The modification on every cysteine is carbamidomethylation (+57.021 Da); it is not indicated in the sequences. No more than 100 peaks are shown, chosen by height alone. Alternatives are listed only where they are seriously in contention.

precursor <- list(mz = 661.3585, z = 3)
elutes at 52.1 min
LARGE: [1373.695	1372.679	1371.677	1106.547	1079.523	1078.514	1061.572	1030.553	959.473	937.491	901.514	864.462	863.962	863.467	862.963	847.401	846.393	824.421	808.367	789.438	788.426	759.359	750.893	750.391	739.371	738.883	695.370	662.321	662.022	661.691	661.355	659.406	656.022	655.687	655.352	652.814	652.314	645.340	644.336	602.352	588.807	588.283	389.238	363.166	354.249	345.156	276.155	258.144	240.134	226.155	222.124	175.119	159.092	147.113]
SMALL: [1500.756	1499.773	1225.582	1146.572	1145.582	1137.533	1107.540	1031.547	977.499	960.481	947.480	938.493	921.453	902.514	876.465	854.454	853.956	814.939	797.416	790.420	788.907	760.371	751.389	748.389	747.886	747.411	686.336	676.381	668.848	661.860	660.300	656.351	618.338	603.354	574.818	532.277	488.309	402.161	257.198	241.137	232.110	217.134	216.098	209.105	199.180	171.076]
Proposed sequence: EKPKKPEDELWNVLEK
ID confidence: almost certain
Modified residues: none
Calculated monoisotopic mass: 1981.0520 Da
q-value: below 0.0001
Observed mass: 1981.054 Da
Interpreted peaks: y1 147.113, y2 276.155, y3 389.238, y4 488.309, y5 602.352, y6 788.426, y7 901.514, y8 1030.553, y9 1145.582, y11 1371.677, y11++ 686.336, y12 1499.773, y12++ 750.391, y14++ 862.963, b2 258.144, b12++ 747.886, b13++ 797.416, b14++ 853.956, b2-H2O 240.134, b9-H2O++ 532.277, b10-H2O++ 588.807, b12-H2O++ 738.883, b12-NH3++ 739.371, b13-NH3++ 788.907, parent-H2O+++ 655.352, parent+++ 661.355, KP internal 226.155, KK internal 257.198, KPK internal 354.249, PKKPED internal 695.370, Imm-W 159.092, b2-H2O isotope 241.137, y5 isotope 603.354, parent-H2O+++ isotope 655.687, parent-H2O+++ 2nd isotope 656.022, parent-H2O+++ 3rd isotope 656.351, parent+++ isotope 661.691, parent+++ 2nd isotope 662.022, b12++ isotope 748.389, y12++ isotope 750.893, y12++ 2nd isotope 751.389, b14++ isotope 854.454, y14++ isotope 863.467, y14++ 2nd isotope 863.962, y14++ 3rd isotope 864.462, y7 isotope 902.514, y11 isotope 1372.679
Further peaks fit a co-eluting peptide: AICTEAGLM[Oxidation]ALR (2+), giving y1 175.119, b3 345.156, y6 676.381, y8 876.465, y10 1137.533

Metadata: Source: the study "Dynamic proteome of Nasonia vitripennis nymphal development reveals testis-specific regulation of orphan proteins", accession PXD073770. Species sampled: Nasonia vitripennis. Proteins were cut into peptides with trypsin. The instrument used was Q Exactive HF.